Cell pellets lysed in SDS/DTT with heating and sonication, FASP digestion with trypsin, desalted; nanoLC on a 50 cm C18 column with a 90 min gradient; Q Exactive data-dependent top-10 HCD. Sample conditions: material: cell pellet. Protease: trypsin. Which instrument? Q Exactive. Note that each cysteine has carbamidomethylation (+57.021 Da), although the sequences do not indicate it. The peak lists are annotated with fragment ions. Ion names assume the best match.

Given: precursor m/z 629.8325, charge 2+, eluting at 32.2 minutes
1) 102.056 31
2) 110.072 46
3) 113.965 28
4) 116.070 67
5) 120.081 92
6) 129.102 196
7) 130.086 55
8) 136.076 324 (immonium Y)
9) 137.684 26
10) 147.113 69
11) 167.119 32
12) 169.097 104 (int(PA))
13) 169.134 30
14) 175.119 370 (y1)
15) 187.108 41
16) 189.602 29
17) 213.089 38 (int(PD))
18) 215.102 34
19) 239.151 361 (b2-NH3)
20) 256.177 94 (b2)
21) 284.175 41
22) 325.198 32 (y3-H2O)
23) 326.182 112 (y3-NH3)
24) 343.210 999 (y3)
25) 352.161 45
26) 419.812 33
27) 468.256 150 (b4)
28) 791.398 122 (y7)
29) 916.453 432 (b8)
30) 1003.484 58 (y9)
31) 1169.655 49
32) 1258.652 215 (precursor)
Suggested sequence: VRPDGYLDPAR [0.90]
Bonds covered: 4 of 10
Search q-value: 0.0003
Protein match: S-methyl-5-thioribose kinase (mtnK, A0A0B7GTS0)
Location: 65-75
Order not fixed by the main ion series: V1-R2, P3-D4, G5-D8, P9-A10